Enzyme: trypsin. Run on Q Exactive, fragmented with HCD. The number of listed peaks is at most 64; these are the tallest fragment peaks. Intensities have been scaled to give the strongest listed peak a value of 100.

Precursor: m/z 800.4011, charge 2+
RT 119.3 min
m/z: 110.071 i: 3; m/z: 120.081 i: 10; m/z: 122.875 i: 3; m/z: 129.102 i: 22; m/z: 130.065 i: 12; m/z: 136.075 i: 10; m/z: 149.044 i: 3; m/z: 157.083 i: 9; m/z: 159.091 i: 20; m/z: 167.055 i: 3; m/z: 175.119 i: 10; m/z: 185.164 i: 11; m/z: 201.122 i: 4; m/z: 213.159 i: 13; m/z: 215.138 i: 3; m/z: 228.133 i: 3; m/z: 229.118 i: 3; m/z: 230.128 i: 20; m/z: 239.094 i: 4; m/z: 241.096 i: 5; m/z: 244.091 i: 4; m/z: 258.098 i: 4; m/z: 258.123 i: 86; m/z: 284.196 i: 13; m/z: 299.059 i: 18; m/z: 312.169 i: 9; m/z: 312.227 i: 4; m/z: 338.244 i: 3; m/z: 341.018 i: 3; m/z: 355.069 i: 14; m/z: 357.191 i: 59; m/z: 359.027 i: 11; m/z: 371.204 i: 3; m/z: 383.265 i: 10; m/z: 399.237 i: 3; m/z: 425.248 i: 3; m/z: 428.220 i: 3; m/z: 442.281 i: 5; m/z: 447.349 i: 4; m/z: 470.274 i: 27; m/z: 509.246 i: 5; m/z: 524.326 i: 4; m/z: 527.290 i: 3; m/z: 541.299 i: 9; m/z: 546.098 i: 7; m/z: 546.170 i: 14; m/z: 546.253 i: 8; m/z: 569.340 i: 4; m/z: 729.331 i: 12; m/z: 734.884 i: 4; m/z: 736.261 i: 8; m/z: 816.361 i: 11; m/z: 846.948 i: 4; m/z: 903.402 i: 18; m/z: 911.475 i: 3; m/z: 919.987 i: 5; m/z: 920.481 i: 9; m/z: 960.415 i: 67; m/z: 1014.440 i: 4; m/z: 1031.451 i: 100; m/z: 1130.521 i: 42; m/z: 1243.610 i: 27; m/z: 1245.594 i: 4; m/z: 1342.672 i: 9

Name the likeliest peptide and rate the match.
WAVLVAGSSGYGNYR
Estimated probability: 0.99

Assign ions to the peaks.
y1 175.119, y4 509.246, y6 729.331, y7 816.361, y8 903.402, y9 960.415, y10 1031.451, y11 1130.521, y12 1243.610, y13 1342.672, b2 258.123, b3 357.191, b4 470.274, b5 569.340, b13-NH3 1245.594, a2 230.128, a4 442.281, internal VL-CO 185.164, internal VL 213.159, internal VAG 228.133, internal AVL 284.196, internal VLV 312.227, internal AVLV 383.265, imm. Y 136.075, imm. W 159.091

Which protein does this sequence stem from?
Vacuolar-processing enzyme beta-isozyme (bVPE, Q39044), residues 52 to 66.

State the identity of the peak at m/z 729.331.
That's y6 at m/z 729.331, in other words the last 6 residues (GYGNYR), charge 1+.